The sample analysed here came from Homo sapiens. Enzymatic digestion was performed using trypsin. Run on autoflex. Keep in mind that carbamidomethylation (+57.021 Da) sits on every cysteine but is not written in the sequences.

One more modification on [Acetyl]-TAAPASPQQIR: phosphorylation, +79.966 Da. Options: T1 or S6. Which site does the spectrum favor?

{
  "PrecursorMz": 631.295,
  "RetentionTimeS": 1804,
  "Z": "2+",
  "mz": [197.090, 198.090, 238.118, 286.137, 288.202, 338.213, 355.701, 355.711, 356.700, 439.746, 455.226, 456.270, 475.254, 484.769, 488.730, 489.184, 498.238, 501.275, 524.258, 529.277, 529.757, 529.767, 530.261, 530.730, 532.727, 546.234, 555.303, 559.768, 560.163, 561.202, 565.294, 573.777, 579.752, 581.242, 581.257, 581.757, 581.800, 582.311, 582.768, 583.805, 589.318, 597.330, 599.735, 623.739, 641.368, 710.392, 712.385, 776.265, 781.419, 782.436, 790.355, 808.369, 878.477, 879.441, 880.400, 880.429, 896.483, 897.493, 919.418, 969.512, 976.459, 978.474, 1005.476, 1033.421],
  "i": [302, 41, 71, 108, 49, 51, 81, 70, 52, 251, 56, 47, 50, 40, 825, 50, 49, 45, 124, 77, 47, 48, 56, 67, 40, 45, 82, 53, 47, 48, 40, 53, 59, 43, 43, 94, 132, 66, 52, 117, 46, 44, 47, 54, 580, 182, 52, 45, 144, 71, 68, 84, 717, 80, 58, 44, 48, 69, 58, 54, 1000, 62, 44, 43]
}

Judged by y8 2+ at 488.730, y9 2+ at 524.258 and y8 at 976.459, the fit is to S6 and not to T1. The residue carrying it is S6: [Acetyl]-TAAPAS[Phospho]PQQIR.

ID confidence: high
Marked peaks:
288.202	y2
641.368	y5
808.369	y6
976.459	y8
488.730	y8 2+
524.258	y9 2+
559.768	y10 2+
286.137	b3
710.392	y6-H3PO4
790.355	y6-H2O
355.701	y6-H3PO4 2+
781.419	y7-H3PO4
878.477	y8-H3PO4
439.746	y8-H3PO4 2+
197.090	b2-H2O
582.311	precursor-H3PO4 2+
561.202	internal PAS[Phospho]PQ